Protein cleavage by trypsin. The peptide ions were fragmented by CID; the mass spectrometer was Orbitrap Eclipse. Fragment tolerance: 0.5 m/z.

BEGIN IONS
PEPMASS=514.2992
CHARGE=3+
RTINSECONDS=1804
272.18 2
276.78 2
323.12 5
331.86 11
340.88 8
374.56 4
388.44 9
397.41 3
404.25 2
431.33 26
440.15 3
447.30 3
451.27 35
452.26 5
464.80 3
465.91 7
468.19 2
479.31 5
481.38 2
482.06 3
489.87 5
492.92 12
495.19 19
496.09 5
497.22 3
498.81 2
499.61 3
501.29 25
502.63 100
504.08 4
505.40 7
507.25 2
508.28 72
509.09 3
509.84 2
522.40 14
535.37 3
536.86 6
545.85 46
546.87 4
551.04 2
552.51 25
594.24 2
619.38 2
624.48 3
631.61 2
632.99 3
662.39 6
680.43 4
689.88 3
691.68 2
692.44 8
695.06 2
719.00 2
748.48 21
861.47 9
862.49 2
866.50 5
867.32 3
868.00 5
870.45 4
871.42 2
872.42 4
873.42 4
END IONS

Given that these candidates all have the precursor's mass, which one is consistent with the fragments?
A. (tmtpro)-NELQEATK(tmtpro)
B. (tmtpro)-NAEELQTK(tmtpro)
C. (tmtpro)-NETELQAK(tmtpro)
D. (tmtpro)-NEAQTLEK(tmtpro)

The peptide is (tmtpro)-NAEELQTK(tmtpro) (B). Matched ions (b and y): 4 for A, 10 for B, 3 for C and 4 for D.

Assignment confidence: firm, 99%
Fragment matches: 451.27 -> y1 +K(tmtpro), 552.51 -> y2 +T, 680.43 -> y3 +Q, 619.38 -> b3 +(tmtpro)-NAE, 748.48 -> b4 +E, 861.47 -> b5 +L, 431.33 -> b5^2, 495.19 -> b6^2 +Q, 545.85 -> b7^2 +T, 388.44 -> y4-H2O^2, 508.28 -> precursor-H2O^3, 452.26 -> y1 isotope, 862.49 -> b5 isotope